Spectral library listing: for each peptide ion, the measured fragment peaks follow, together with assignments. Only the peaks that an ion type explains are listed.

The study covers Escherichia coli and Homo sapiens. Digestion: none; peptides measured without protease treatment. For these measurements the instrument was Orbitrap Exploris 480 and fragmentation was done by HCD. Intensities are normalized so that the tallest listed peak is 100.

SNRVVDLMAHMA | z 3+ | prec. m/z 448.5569
110.071	38	Imm-H
184.072	4	b_2-18
215.103	6	y_4^2
221.096	5	y_2
340.143	47	y_3-18
358.154	19	y_3
358.187	17	b_3
429.192	31	y_4
429.259	14	a_4
440.223	7	b_4-17
457.252	40	b_4
471.186	9	MAHM internal
528.328	6	a_5
539.300	4	b_5-17
556.323	14	b_5
560.232	31	y_5
654.324	7	b_6-17
671.347	100	b_6
673.323	13	y_6
784.433	21	b_7
788.341	13	y_7
986.511	4	b_9
Match probability: 99%